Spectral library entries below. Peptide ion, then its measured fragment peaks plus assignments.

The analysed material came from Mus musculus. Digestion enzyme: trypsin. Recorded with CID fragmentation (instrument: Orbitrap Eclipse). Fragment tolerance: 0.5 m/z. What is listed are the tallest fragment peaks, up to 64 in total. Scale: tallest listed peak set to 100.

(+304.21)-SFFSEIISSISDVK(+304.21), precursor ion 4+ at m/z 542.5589
mass_to_charge = 275.37 RelativeIntensity = 6,
mass_to_charge = 333.27 RelativeIntensity = 5,
mass_to_charge = 414.15 RelativeIntensity = 4,
mass_to_charge = 422.90 RelativeIntensity = 5,
mass_to_charge = 429.04 RelativeIntensity = 4,
mass_to_charge = 436.94 RelativeIntensity = 5,
mass_to_charge = 442.44 RelativeIntensity = 4,
mass_to_charge = 443.11 RelativeIntensity = 14,
mass_to_charge = 448.70 RelativeIntensity = 4,
mass_to_charge = 451.43 RelativeIntensity = 100 ann = y1,
mass_to_charge = 452.59 RelativeIntensity = 10 ann = y1+i,
mass_to_charge = 460.40 RelativeIntensity = 4,
mass_to_charge = 467.61 RelativeIntensity = 4,
mass_to_charge = 476.83 RelativeIntensity = 6,
mass_to_charge = 481.00 RelativeIntensity = 4,
mass_to_charge = 484.37 RelativeIntensity = 7,
mass_to_charge = 490.18 RelativeIntensity = 6,
mass_to_charge = 502.28 RelativeIntensity = 4,
mass_to_charge = 508.37 RelativeIntensity = 39 ann = b6²⁺,
mass_to_charge = 514.29 RelativeIntensity = 11,
mass_to_charge = 517.16 RelativeIntensity = 6,
mass_to_charge = 519.52 RelativeIntensity = 4,
mass_to_charge = 520.44 RelativeIntensity = 17 ann = y7²⁺,
mass_to_charge = 521.24 RelativeIntensity = 5,
mass_to_charge = 524.60 RelativeIntensity = 9,
mass_to_charge = 526.47 RelativeIntensity = 11,
mass_to_charge = 527.65 RelativeIntensity = 5,
mass_to_charge = 530.98 RelativeIntensity = 4,
mass_to_charge = 533.19 RelativeIntensity = 11,
mass_to_charge = 533.93 RelativeIntensity = 30,
mass_to_charge = 564.84 RelativeIntensity = 19 ann = b7²⁺,
mass_to_charge = 565.60 RelativeIntensity = 9,
mass_to_charge = 568.10 RelativeIntensity = 4,
mass_to_charge = 573.11 RelativeIntensity = 44,
mass_to_charge = 573.96 RelativeIntensity = 4,
mass_to_charge = 576.93 RelativeIntensity = 17 ann = y8²⁺,
mass_to_charge = 578.73 RelativeIntensity = 5,
mass_to_charge = 588.44 RelativeIntensity = 4,
mass_to_charge = 608.25 RelativeIntensity = 5,
mass_to_charge = 608.97 RelativeIntensity = 5,
mass_to_charge = 622.94 RelativeIntensity = 4,
mass_to_charge = 633.59 RelativeIntensity = 15 ann = y9²⁺,
mass_to_charge = 642.96 RelativeIntensity = 10 ann = b9-H2O²⁺,
mass_to_charge = 645.67 RelativeIntensity = 4,
mass_to_charge = 674.25 RelativeIntensity = 4,
mass_to_charge = 684.49 RelativeIntensity = 4,
mass_to_charge = 686.33 RelativeIntensity = 16 ann = b3,
mass_to_charge = 690.52 RelativeIntensity = 4,
mass_to_charge = 697.79 RelativeIntensity = 8,
mass_to_charge = 699.54 RelativeIntensity = 32 ann = b10-H2O²⁺,
mass_to_charge = 702.56 RelativeIntensity = 6,
mass_to_charge = 708.57 RelativeIntensity = 17 ann = b10²⁺,
mass_to_charge = 741.24 RelativeIntensity = 7,
mass_to_charge = 743.19 RelativeIntensity = 5,
mass_to_charge = 746.71 RelativeIntensity = 4,
mass_to_charge = 752.60 RelativeIntensity = 8 ann = y4,
mass_to_charge = 800.42 RelativeIntensity = 6,
mass_to_charge = 809.49 RelativeIntensity = 13 ann = b12²⁺,
mass_to_charge = 858.92 RelativeIntensity = 6,
mass_to_charge = 902.43 RelativeIntensity = 10 ann = b5,
mass_to_charge = 903.65 RelativeIntensity = 5,
mass_to_charge = 993.71 RelativeIntensity = 7,
mass_to_charge = 994.64 RelativeIntensity = 5,
mass_to_charge = 1128.65 RelativeIntensity = 4 ann = b7
Conf.: 99%

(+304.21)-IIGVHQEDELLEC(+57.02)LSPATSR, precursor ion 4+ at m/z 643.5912
mass_to_charge = 266.05 RelativeIntensity = 8,
mass_to_charge = 309.90 RelativeIntensity = 6,
mass_to_charge = 434.02 RelativeIntensity = 3,
mass_to_charge = 437.23 RelativeIntensity = 5,
mass_to_charge = 446.64 RelativeIntensity = 5,
mass_to_charge = 451.46 RelativeIntensity = 9,
mass_to_charge = 480.69 RelativeIntensity = 4,
mass_to_charge = 490.24 RelativeIntensity = 3,
mass_to_charge = 510.85 RelativeIntensity = 8 ann = y9²⁺,
mass_to_charge = 518.14 RelativeIntensity = 24,
mass_to_charge = 527.74 RelativeIntensity = 3,
mass_to_charge = 531.30 RelativeIntensity = 63 ann = y5,
mass_to_charge = 532.26 RelativeIntensity = 21 ann = y5+i,
mass_to_charge = 551.71 RelativeIntensity = 3,
mass_to_charge = 561.25 RelativeIntensity = 41,
mass_to_charge = 567.01 RelativeIntensity = 15,
mass_to_charge = 577.33 RelativeIntensity = 7,
mass_to_charge = 578.15 RelativeIntensity = 3,
mass_to_charge = 584.26 RelativeIntensity = 28,
mass_to_charge = 598.97 RelativeIntensity = 3,
mass_to_charge = 605.34 RelativeIntensity = 4,
mass_to_charge = 608.27 RelativeIntensity = 3,
mass_to_charge = 614.30 RelativeIntensity = 8,
mass_to_charge = 614.85 RelativeIntensity = 10 ann = y11-H2O²⁺,
mass_to_charge = 618.36 RelativeIntensity = 67 ann = y6,
mass_to_charge = 619.34 RelativeIntensity = 21 ann = y6+i,
mass_to_charge = 620.58 RelativeIntensity = 3,
mass_to_charge = 622.03 RelativeIntensity = 39,
mass_to_charge = 626.11 RelativeIntensity = 4,
mass_to_charge = 634.81 RelativeIntensity = 8,
mass_to_charge = 652.31 RelativeIntensity = 19,
mass_to_charge = 663.32 RelativeIntensity = 7,
mass_to_charge = 664.02 RelativeIntensity = 5,
mass_to_charge = 671.64 RelativeIntensity = 5,
mass_to_charge = 675.36 RelativeIntensity = 5,
mass_to_charge = 681.27 RelativeIntensity = 100 ann = y18³⁺,
mass_to_charge = 683.24 RelativeIntensity = 3,
mass_to_charge = 707.81 RelativeIntensity = 12,
mass_to_charge = 720.20 RelativeIntensity = 75 ann = b10²⁺,
mass_to_charge = 731.44 RelativeIntensity = 17 ann = y7,
mass_to_charge = 732.42 RelativeIntensity = 7 ann = y7+i,
mass_to_charge = 737.49 RelativeIntensity = 4,
mass_to_charge = 767.29 RelativeIntensity = 3,
mass_to_charge = 776.73 RelativeIntensity = 77 ann = b11²⁺,
mass_to_charge = 793.23 RelativeIntensity = 3,
mass_to_charge = 841.28 RelativeIntensity = 65 ann = b12²⁺,
mass_to_charge = 873.47 RelativeIntensity = 4 ann = y8-H2O,
mass_to_charge = 874.37 RelativeIntensity = 3 ann = y8-H2O+i,
mass_to_charge = 875.86 RelativeIntensity = 57,
mass_to_charge = 884.78 RelativeIntensity = 5,
mass_to_charge = 885.60 RelativeIntensity = 4,
mass_to_charge = 886.80 RelativeIntensity = 4,
mass_to_charge = 887.79 RelativeIntensity = 5,
mass_to_charge = 891.45 RelativeIntensity = 13 ann = y8,
mass_to_charge = 892.43 RelativeIntensity = 5 ann = y8+i,
mass_to_charge = 912.26 RelativeIntensity = 5,
mass_to_charge = 921.32 RelativeIntensity = 61 ann = b13²⁺,
mass_to_charge = 922.14 RelativeIntensity = 7,
mass_to_charge = 977.42 RelativeIntensity = 7,
mass_to_charge = 977.97 RelativeIntensity = 9 ann = b14²⁺,
mass_to_charge = 1012.41 RelativeIntensity = 4,
mass_to_charge = 1020.68 RelativeIntensity = 10,
mass_to_charge = 1021.53 RelativeIntensity = 12,
mass_to_charge = 1022.14 RelativeIntensity = 4
Conf.: 99%

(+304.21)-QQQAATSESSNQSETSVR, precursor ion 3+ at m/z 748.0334
mass_to_charge = 361.09 RelativeIntensity = 17 ann = y3,
mass_to_charge = 380.97 RelativeIntensity = 21,
mass_to_charge = 416.39 RelativeIntensity = 13 ann = b5²⁺,
mass_to_charge = 458.01 RelativeIntensity = 4,
mass_to_charge = 462.46 RelativeIntensity = 46 ann = y4,
mass_to_charge = 467.03 RelativeIntensity = 18,
mass_to_charge = 492.40 RelativeIntensity = 9,
mass_to_charge = 501.19 RelativeIntensity = 10,
mass_to_charge = 547.61 RelativeIntensity = 4 ann = y10²⁺,
mass_to_charge = 557.00 RelativeIntensity = 8,
mass_to_charge = 565.79 RelativeIntensity = 16,
mass_to_charge = 591.47 RelativeIntensity = 14 ann = y5,
mass_to_charge = 609.15 RelativeIntensity = 7,
mass_to_charge = 609.87 RelativeIntensity = 9,
mass_to_charge = 618.17 RelativeIntensity = 11 ann = b9²⁺,
mass_to_charge = 618.68 RelativeIntensity = 10,
mass_to_charge = 652.66 RelativeIntensity = 6,
mass_to_charge = 653.20 RelativeIntensity = 5,
mass_to_charge = 678.43 RelativeIntensity = 31 ann = y6,
mass_to_charge = 679.22 RelativeIntensity = 6,
mass_to_charge = 689.37 RelativeIntensity = 9 ann = b3,
mass_to_charge = 696.01 RelativeIntensity = 6,
mass_to_charge = 705.85 RelativeIntensity = 5,
mass_to_charge = 707.42 RelativeIntensity = 5,
mass_to_charge = 716.53 RelativeIntensity = 5,
mass_to_charge = 726.29 RelativeIntensity = 5,
mass_to_charge = 727.05 RelativeIntensity = 5,
mass_to_charge = 727.81 RelativeIntensity = 6,
mass_to_charge = 730.61 RelativeIntensity = 42,
mass_to_charge = 735.36 RelativeIntensity = 4,
mass_to_charge = 736.38 RelativeIntensity = 100,
mass_to_charge = 737.34 RelativeIntensity = 6,
mass_to_charge = 739.18 RelativeIntensity = 6,
mass_to_charge = 760.64 RelativeIntensity = 12 ann = b4,
mass_to_charge = 774.53 RelativeIntensity = 14,
mass_to_charge = 782.89 RelativeIntensity = 30 ann = b12²⁺,
mass_to_charge = 783.47 RelativeIntensity = 28,
mass_to_charge = 806.41 RelativeIntensity = 13 ann = y7,
mass_to_charge = 818.27 RelativeIntensity = 15,
mass_to_charge = 826.62 RelativeIntensity = 19 ann = b13²⁺,
mass_to_charge = 831.42 RelativeIntensity = 16 ann = b5,
mass_to_charge = 832.44 RelativeIntensity = 7 ann = b5+i,
mass_to_charge = 833.51 RelativeIntensity = 4,
mass_to_charge = 882.18 RelativeIntensity = 34 ann = b14-H2O²⁺,
mass_to_charge = 891.14 RelativeIntensity = 18 ann = b14²⁺,
mass_to_charge = 920.45 RelativeIntensity = 14 ann = y8,
mass_to_charge = 932.63 RelativeIntensity = 31 ann = b6 or b15-H2O²⁺,
mass_to_charge = 933.62 RelativeIntensity = 11,
mass_to_charge = 941.61 RelativeIntensity = 31 ann = b15²⁺,
mass_to_charge = 964.80 RelativeIntensity = 4,
mass_to_charge = 967.23 RelativeIntensity = 10,
mass_to_charge = 976.03 RelativeIntensity = 8 ann = b16-H2O²⁺,
mass_to_charge = 1007.47 RelativeIntensity = 13 ann = y9,
mass_to_charge = 1008.44 RelativeIntensity = 8 ann = y9+i,
mass_to_charge = 1017.17 RelativeIntensity = 10,
mass_to_charge = 1020.28 RelativeIntensity = 4,
mass_to_charge = 1025.88 RelativeIntensity = 52 ann = b17-H2O²⁺,
mass_to_charge = 1034.92 RelativeIntensity = 8,
mass_to_charge = 1077.70 RelativeIntensity = 8,
mass_to_charge = 1094.40 RelativeIntensity = 20 ann = y10,
mass_to_charge = 1095.67 RelativeIntensity = 15,
mass_to_charge = 1149.72 RelativeIntensity = 8,
mass_to_charge = 1223.43 RelativeIntensity = 6 ann = y11,
mass_to_charge = 1334.72 RelativeIntensity = 6
Conf.: 99%

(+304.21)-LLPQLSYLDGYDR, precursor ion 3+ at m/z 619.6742
mass_to_charge = 290.01 RelativeIntensity = 4,
mass_to_charge = 378.77 RelativeIntensity = 9 ann = b4²⁺,
mass_to_charge = 418.46 RelativeIntensity = 3 ann = b1,
mass_to_charge = 419.20 RelativeIntensity = 4,
mass_to_charge = 435.39 RelativeIntensity = 31 ann = b5²⁺,
mass_to_charge = 446.78 RelativeIntensity = 3,
mass_to_charge = 447.59 RelativeIntensity = 8,
mass_to_charge = 451.43 RelativeIntensity = 23 ann = y7²⁺,
mass_to_charge = 452.55 RelativeIntensity = 3,
mass_to_charge = 453.29 RelativeIntensity = 8 ann = y3,
mass_to_charge = 454.38 RelativeIntensity = 2 ann = y3+i,
mass_to_charge = 469.86 RelativeIntensity = 33 ann = b6-H2O²⁺,
mass_to_charge = 478.99 RelativeIntensity = 23 ann = b6²⁺,
mass_to_charge = 482.77 RelativeIntensity = 3,
mass_to_charge = 494.67 RelativeIntensity = 5 ann = y8²⁺,
mass_to_charge = 510.34 RelativeIntensity = 31 ann = y4,
mass_to_charge = 518.93 RelativeIntensity = 4,
mass_to_charge = 531.58 RelativeIntensity = 21,
mass_to_charge = 536.46 RelativeIntensity = 5,
mass_to_charge = 546.35 RelativeIntensity = 3,
mass_to_charge = 547.52 RelativeIntensity = 4,
mass_to_charge = 551.48 RelativeIntensity = 100 ann = y9²⁺,
mass_to_charge = 560.32 RelativeIntensity = 11 ann = b7²⁺,
mass_to_charge = 564.39 RelativeIntensity = 9,
mass_to_charge = 565.35 RelativeIntensity = 11,
mass_to_charge = 574.23 RelativeIntensity = 5,
mass_to_charge = 578.43 RelativeIntensity = 3,
mass_to_charge = 581.06 RelativeIntensity = 8,
mass_to_charge = 581.76 RelativeIntensity = 3,
mass_to_charge = 590.43 RelativeIntensity = 4,
mass_to_charge = 591.34 RelativeIntensity = 4,
mass_to_charge = 601.39 RelativeIntensity = 4,
mass_to_charge = 606.21 RelativeIntensity = 3,
mass_to_charge = 607.47 RelativeIntensity = 5,
mass_to_charge = 608.20 RelativeIntensity = 3,
mass_to_charge = 625.23 RelativeIntensity = 4 ann = y5,
mass_to_charge = 637.81 RelativeIntensity = 12,
mass_to_charge = 638.54 RelativeIntensity = 5,
mass_to_charge = 646.96 RelativeIntensity = 4,
mass_to_charge = 647.58 RelativeIntensity = 3,
mass_to_charge = 649.23 RelativeIntensity = 11,
mass_to_charge = 663.83 RelativeIntensity = 8 ann = y11²⁺,
mass_to_charge = 674.43 RelativeIntensity = 8 ann = b9²⁺,
mass_to_charge = 687.00 RelativeIntensity = 11,
mass_to_charge = 703.03 RelativeIntensity = 19 ann = b10²⁺,
mass_to_charge = 704.10 RelativeIntensity = 11,
mass_to_charge = 707.39 RelativeIntensity = 3,
mass_to_charge = 729.68 RelativeIntensity = 16,
mass_to_charge = 738.34 RelativeIntensity = 40 ann = y6,
mass_to_charge = 739.12 RelativeIntensity = 3,
mass_to_charge = 753.44 RelativeIntensity = 11,
mass_to_charge = 756.51 RelativeIntensity = 16 ann = b4,
mass_to_charge = 766.80 RelativeIntensity = 7,
mass_to_charge = 784.45 RelativeIntensity = 10 ann = b11²⁺,
mass_to_charge = 790.91 RelativeIntensity = 3,
mass_to_charge = 796.53 RelativeIntensity = 12,
mass_to_charge = 833.18 RelativeIntensity = 3,
mass_to_charge = 869.54 RelativeIntensity = 6 ann = b5,
mass_to_charge = 901.43 RelativeIntensity = 16 ann = y7,
mass_to_charge = 938.62 RelativeIntensity = 10 ann = b6-H2O,
mass_to_charge = 956.58 RelativeIntensity = 3 ann = b6,
mass_to_charge = 970.45 RelativeIntensity = 3 ann = y8-H2O,
mass_to_charge = 988.37 RelativeIntensity = 16 ann = y8,
mass_to_charge = 1101.42 RelativeIntensity = 5
Conf.: 99%